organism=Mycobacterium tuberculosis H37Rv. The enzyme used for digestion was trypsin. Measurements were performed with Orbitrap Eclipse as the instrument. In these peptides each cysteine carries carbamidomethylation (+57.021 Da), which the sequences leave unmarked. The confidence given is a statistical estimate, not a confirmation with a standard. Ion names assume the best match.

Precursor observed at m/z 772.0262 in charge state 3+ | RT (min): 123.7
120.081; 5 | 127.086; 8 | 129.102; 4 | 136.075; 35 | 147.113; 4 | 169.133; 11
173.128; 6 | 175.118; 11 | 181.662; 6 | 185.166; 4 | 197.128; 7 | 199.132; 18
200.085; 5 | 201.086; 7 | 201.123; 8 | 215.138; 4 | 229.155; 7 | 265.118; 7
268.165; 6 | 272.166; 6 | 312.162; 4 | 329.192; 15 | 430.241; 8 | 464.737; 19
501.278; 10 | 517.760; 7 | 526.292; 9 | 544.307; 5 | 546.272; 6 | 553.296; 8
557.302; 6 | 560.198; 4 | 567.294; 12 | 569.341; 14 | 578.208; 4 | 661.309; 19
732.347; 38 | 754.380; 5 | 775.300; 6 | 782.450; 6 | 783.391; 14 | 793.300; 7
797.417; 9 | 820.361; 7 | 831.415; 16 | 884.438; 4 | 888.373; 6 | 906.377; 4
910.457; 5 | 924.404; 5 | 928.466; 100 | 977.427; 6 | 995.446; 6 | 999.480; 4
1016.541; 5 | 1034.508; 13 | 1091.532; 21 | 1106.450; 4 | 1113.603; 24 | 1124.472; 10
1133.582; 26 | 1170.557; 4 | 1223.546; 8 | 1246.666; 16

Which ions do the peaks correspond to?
{"y1": 175.12, "y3": 329.19, "y4": 430.24, "y5": 501.28, "y6": 661.31, "y7": 732.35, "y8": 831.42, "y9": 928.47, "y9^2": 464.74, "y10": 1091.53, "y10^2": 546.27, "y17^2": 910.46, "b8": 924.40, "b10": 1124.47, "b11": 1223.55, "b5-H2O": 578.21, "b7-H2O": 793.30, "b8-H2O": 906.38, "b9-H2O": 977.43, "a2": 265.12, "internal-PV-CO": 169.13, "internal-SL-CO": 173.13, "internal-PV": 197.13, "internal-AE": 201.09, "internal-SL": 201.12, "internal-PVA": 268.17, "immonium Y": 136.08}

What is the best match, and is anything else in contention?
EYSDTQSLAEVYPVACATPGR, almost certain, 99%

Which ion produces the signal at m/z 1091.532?
The peak at m/z 1091.532 belongs to y10, i.e. the last 10 residues (YPVACATPGR), charge 1+.

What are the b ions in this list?
b8, b10 and b11.

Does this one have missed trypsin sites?
No, none.

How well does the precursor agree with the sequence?
Calc. m/z 772.0267, error -0.7 ppm.